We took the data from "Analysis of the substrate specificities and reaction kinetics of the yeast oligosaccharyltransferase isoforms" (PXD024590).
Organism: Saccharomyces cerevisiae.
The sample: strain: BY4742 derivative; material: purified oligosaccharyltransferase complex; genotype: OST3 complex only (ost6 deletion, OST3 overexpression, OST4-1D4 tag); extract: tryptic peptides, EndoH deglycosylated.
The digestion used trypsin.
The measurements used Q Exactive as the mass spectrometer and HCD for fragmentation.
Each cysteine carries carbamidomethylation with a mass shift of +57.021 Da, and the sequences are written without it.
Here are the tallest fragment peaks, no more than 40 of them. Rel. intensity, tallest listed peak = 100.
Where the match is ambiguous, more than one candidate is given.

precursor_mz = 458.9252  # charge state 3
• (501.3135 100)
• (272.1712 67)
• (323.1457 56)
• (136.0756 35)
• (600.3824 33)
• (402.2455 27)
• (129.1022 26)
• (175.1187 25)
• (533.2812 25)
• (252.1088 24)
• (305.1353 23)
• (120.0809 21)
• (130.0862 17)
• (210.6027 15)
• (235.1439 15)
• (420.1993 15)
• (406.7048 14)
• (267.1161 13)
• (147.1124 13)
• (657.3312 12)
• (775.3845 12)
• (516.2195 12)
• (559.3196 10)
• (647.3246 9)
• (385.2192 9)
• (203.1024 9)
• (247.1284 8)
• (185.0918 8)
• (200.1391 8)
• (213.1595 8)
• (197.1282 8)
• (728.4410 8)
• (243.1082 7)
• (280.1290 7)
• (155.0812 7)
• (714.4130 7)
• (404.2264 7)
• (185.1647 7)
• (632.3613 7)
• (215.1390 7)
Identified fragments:
y1 175.1187
b4^2 210.6027
internal-NQ 243.1082
b2 252.1088
b3-18 305.1353
b3 323.1457
y3-17 385.2192
y3 402.2455
b4 420.1993
y4 501.3135
b5 533.2812
y5 600.3824
b6 647.3246
y6 728.4410
b7 775.3845
Assignment: HNAPLNQVVNLR
Match confidence: high, 99%
Not ruled out: none in contention
Calculated mass: 1373.7528 Da | Matched intensity: 52% | Source protein: Dolichyl-diphosphooligosaccharide--protein glycosyltransferase subunit 1 (OST1, P41543) | Protein positions: 226-237 | Order not shown by the fragments: H1-N2, N10-L11